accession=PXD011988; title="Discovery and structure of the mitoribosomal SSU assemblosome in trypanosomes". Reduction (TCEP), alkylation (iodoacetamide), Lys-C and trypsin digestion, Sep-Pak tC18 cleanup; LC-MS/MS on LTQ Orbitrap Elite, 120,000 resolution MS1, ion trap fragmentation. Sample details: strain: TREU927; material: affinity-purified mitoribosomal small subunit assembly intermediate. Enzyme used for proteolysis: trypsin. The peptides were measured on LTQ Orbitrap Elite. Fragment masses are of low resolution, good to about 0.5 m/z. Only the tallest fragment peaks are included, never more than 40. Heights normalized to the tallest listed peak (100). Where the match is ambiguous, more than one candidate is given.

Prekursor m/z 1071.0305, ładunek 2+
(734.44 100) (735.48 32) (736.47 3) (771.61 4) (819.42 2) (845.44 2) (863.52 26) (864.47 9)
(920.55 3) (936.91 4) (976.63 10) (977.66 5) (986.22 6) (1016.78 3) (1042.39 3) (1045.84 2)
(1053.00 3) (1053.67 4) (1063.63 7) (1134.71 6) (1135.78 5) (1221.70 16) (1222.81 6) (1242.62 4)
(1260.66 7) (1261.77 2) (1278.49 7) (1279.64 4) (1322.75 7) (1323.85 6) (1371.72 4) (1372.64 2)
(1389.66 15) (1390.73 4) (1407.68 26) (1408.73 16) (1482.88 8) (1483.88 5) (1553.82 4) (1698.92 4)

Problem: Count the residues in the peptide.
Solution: Residue count: 21.

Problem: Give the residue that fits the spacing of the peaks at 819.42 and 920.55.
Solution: The peaks are 101.13 apart, matching threonine (T) with residue mass 101.05.

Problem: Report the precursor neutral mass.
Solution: 2140.046 Da, obtained as 2 × (m/z − 1.00728).

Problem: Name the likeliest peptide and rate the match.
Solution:
#1 VAVSSGSAC[+57.0215]TSASLEPSYVLR | 99%

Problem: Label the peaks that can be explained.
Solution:
734.44	y6
863.52	y7
976.63	y8
1063.63	y9
1134.71	y10
1221.70	y11
1322.75	y12
1482.88	y13
1553.82	y14
986.22	y19 2+
819.42	b9
920.55	b10
1407.68	b15
845.44	y7-H2O
1260.66	b14-H2O
1389.66	b15-H2O
735.48	y6 isotope
864.47	y7 isotope
977.66	y8 isotope
1135.78	y10 isotope
1222.81	y11 isotope
1261.77	b14-H2O isotope
1323.85	y12 isotope
1390.73	b15-H2O isotope
1408.73	b15 isotope
1483.88	y13 isotope

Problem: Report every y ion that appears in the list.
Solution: y6, y7, y8, y9, y10, y11, y12, y13, y14 and y19.